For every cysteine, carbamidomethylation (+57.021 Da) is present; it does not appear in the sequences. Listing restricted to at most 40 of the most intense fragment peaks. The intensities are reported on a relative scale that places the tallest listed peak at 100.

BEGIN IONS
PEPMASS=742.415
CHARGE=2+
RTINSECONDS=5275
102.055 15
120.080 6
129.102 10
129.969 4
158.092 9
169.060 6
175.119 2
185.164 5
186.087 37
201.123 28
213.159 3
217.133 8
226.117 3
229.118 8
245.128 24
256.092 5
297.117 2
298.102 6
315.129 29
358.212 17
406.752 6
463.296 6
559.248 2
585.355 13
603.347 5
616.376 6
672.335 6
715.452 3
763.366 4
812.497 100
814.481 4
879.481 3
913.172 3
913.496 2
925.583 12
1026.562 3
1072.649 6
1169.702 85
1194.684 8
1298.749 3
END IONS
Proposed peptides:
- NAEPFLPVGTVIAR, 99%
Elemental formula: C68H110N18O19
Monoisotopic mass: 1482.8195 Da
Explained intensity: 87%
Bond coverage: 7 of 13
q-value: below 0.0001
Peaks accounted for: {"E immonium": 102.055, "F immonium": 120.080, "a2": 158.092, "b2-NH3": 169.060, "y1": 175.119, "internal VI-CO": 185.164, "b2": 186.087, "internal TV": 201.123, "internal VI": 213.159, "internal PF-CO": 217.133, "internal PF": 245.128, "b3-H2O": 297.117, "b3-NH3": 298.102, "b3": 315.129, "internal PFL": 358.212, "y8^2": 406.752, "y9^2": 463.296, "b5": 559.248, "y11^2": 585.355, "y6": 616.376, "b6": 672.335, "y8": 812.497, "y9": 925.583, "y10": 1072.649, "y11": 1169.702, "y12": 1298.749}

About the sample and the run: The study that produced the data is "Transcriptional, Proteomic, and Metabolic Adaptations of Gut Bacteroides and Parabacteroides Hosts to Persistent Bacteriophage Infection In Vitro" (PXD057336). Digestion of the proteins employed trypsin. Mass spectrometer Orbitrap Exploris 480, fragmentation HCD.